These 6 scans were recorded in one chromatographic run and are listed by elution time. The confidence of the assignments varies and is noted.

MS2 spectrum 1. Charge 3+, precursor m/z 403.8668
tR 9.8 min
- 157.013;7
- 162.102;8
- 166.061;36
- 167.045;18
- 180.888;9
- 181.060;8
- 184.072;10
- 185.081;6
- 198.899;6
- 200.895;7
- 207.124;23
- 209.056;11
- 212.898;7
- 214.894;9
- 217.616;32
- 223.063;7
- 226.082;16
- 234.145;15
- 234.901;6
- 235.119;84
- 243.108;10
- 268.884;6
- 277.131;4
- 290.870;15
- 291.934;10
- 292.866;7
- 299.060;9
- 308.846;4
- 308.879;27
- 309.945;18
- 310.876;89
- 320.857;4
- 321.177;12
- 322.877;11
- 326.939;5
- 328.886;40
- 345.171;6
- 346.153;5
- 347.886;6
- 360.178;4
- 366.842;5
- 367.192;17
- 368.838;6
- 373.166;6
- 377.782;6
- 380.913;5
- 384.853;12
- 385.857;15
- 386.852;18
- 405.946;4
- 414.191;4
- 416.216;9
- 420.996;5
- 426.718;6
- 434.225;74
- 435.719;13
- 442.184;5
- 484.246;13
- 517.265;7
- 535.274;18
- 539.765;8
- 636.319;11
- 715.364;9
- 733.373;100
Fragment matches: 234.145 y2, 321.177 y3, 434.225 y4, 217.616 y4^2, 535.274 y5, 636.319 y6, 733.373 y7, 367.192 y7^2, 435.719 y8^2, 484.246 y9^2, 243.108 b2, 416.216 y4-H2O, 517.265 y5-H2O, 715.364 y7-H2O, 426.718 y8-H2O^2, 539.765 y10-NH3^2, 226.082 b2-NH3
Possible sequences:
- NQPHPTTP[+15.9949]SSK | 90%
Theoretical neutral mass: 1208.5786 Da | Precursor error: +0.0 ppm | Explained intensity: 37% | Stretches of unproven order: N1-Q2, S10-K11

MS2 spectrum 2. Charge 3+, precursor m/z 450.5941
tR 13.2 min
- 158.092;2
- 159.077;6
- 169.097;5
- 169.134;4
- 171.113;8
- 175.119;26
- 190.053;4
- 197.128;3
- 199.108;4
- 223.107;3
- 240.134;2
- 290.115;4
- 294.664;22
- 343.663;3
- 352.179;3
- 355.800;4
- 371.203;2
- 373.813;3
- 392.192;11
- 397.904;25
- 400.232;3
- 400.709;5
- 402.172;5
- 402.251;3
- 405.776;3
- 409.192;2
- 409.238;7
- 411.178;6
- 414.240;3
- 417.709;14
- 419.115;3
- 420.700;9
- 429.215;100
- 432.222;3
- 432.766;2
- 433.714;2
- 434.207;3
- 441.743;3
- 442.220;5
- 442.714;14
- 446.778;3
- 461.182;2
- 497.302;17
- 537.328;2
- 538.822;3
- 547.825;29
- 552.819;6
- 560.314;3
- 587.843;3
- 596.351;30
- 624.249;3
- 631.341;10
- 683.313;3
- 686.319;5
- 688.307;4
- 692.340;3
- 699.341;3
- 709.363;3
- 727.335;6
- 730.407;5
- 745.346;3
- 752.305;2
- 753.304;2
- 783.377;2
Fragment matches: 175.119 y1, 537.328 y4, 446.778 y8^2, 497.302 y9^2, 547.825 y10^2, 596.351 y11^2, 397.904 y11^3, 159.077 b2, 158.092 y1-NH3, 538.822 y10-H2O^2, 587.843 y11-NH3^2
Possible sequences:
- SAPTTGGVK[+14.0157]KPHR | 80%
- SAPTTGGVKK[+14.0157]PHR | 5%
- none of these | 15%

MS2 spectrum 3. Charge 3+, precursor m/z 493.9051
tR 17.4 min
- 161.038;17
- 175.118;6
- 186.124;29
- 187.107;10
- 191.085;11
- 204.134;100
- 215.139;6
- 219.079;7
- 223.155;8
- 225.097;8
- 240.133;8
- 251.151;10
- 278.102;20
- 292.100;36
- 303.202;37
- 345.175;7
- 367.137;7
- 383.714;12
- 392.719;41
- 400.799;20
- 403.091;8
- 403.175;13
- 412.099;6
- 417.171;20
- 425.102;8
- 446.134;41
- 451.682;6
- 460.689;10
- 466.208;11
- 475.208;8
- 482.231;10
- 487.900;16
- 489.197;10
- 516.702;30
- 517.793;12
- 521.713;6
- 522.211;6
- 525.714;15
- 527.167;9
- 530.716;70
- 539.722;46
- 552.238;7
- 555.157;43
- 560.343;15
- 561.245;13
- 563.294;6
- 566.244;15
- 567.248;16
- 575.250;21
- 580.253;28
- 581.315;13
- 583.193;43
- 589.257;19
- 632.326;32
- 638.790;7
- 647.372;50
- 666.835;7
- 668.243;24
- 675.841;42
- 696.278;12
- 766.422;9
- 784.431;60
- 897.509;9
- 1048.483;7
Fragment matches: 204.134 y2, 303.202 y3, 560.343 y6, 647.372 y7, 784.431 y8, 392.719 y8^2, 897.509 y9, 517.793 y10^2, 632.326 y13^2, 666.835 y14^2, 446.134 b5, 583.193 b6, 292.100 b6^2, 696.278 b7, 417.171 b8^2, 460.689 b9^2, 489.197 b10^2, 539.722 b11^2, 589.257 b12^2, 638.790 b13^2, 186.124 y2-H2O, 187.107 y2-NH3, 766.422 y8-H2O, 383.714 y8-H2O^2, 451.682 b9-H2O^2, 530.716 b11-H2O^2, 580.253 b12-H2O^2, 487.900 p-H2O^3, 223.155 internal-HI-CO, 225.097 internal-HS, 251.151 internal-HI, 345.175 internal-SGTV, 367.137 internal-GGDH
Possible sequences:
- M[+15.9949]S[-18.0106]GGDHIHSGTVVGK | 90%
Theoretical neutral mass: 1478.6936 Da | Precursor error: -0.1 ppm | Explained intensity: 66% | Stretches of unproven order: G3-D5, G14-K15

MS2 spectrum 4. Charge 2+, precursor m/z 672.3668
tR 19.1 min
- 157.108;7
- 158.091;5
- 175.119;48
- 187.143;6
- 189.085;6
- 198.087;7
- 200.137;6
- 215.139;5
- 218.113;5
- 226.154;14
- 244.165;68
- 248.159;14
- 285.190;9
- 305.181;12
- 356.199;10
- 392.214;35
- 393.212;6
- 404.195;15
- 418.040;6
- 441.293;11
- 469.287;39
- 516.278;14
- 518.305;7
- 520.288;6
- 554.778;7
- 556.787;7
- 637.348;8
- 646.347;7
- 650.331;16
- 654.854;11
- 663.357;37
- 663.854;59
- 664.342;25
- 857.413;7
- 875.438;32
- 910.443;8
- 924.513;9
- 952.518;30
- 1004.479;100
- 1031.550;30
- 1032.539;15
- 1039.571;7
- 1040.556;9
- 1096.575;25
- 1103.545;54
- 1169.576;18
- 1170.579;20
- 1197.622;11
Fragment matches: 248.159 y2, 305.181 y3, 392.214 y4, 875.438 y9, 356.199 b4, 469.287 b5, 952.518 b10, 520.288 b11^2, 1096.575 b12, 1197.622 b13, 1170.579 y13-NH3, 441.293 a5, 663.357 p-H2O^2, 663.854 p-NH3^2
Possible sequences:
- RAAGIPSGLESGTK | 85%
- none of these | 15%
Theoretical neutral mass: 1342.7205 Da | Precursor error: -1.1 ppm | Explained intensity: 37% | Peptide ends: one end was not made by the enzyme | Stretches of unproven order: R1-G4, P6-E10

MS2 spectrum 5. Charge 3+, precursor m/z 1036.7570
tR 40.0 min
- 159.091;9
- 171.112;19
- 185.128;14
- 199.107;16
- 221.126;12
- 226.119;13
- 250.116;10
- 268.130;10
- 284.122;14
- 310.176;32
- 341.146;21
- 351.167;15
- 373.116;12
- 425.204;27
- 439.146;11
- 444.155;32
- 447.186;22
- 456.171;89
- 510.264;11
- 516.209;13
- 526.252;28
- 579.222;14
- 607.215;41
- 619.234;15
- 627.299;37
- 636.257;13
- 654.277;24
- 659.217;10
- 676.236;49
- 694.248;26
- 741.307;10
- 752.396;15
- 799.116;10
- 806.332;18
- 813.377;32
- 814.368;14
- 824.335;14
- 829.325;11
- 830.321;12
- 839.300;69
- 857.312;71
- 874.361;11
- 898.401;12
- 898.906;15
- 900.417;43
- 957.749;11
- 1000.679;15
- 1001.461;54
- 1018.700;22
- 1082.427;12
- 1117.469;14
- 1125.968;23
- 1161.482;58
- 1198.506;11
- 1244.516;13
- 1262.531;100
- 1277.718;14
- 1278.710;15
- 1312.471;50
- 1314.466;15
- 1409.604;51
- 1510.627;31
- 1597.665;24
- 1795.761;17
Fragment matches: 310.176 y2, 425.204 y3, 526.252 y4, 627.299 y5, 813.377 y6, 900.417 y7, 1001.461 y8, 1161.482 y9, 1262.531 y10, 1409.604 y11, 1510.627 y12, 1597.665 y13, 1795.761 y15, 898.401 y15^2, 1125.968 y19^2, 373.116 b3, 444.155 b4, 607.215 b5, 694.248 b6, 857.312 b7, 1082.427 b9, 1312.471 b11, 1244.516 y10-H2O, 1117.469 y19-NH3^2, 1198.506 y20-H2O^2, 676.236 b6-H2O, 839.300 b7-H2O, 579.222 a5, 171.112 internal-PT-CO, 199.107 internal-PT, 226.119 internal-PQ, 284.122 internal-PDA, 341.146 internal-PQD, 447.186 internal-PDAY, 456.171 internal-PQDD, 159.091 immonium W, 898.906 y15^2 iso1
Possible sequences:
- C[+57.0215]PDAYSYPQDDPTSTFTC[+57.0215]TSWTTDYK selected as M+1 | 99%
Theoretical neutral mass: 3106.2484 Da | Explained intensity: 77% | Stretches of unproven order: C1-D3, P8-Q9, P12-T13, Y25-K26

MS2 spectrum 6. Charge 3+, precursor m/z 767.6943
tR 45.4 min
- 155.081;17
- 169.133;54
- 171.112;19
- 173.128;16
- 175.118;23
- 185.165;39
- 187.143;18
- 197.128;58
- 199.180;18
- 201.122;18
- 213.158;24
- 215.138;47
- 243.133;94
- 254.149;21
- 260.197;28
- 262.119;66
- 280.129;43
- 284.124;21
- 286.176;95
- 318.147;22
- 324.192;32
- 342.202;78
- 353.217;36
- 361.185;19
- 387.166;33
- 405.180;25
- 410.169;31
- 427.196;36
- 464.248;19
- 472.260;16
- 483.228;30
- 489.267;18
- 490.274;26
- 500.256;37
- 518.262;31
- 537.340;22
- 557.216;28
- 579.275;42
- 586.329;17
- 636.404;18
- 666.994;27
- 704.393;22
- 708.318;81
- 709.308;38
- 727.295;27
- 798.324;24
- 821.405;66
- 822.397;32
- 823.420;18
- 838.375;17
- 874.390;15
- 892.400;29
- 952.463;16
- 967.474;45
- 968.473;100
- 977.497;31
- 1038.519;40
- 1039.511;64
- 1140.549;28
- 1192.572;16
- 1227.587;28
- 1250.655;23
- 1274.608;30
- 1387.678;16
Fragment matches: 464.248 y3, 579.275 y4, 708.318 y5, 821.405 y6, 968.473 y7, 1039.511 y8, 1140.549 y9, 1227.587 y10, 892.400 y16^2, 171.112 b2, 318.147 b3, 405.180 b4, 518.262 b5, 254.149 b3-CH4SO, 387.166 b4-H2O, 500.256 b5-H2O, 284.124 internal-PAD, 557.216 internal-PADGSE
Possible sequences:
- GLM[+15.9949]SLPADGSESTAFIEDW[+31.9898]VK | 90%
Theoretical neutral mass: 2300.0518 Da | Precursor error: +4.0 ppm | Explained intensity: 32% | Stretches of unproven order: G1-L2, P6-E11, W19-K21

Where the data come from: The sample was obtained from Nicotiana benthamiana. Experimental condition: material: leaf; treatment: AZD-8055 (TOR inhibitor); dose: 10 µM. The proteins underwent trypsin digestion. MS instrument: Q Exactive | fragmentation: HCD.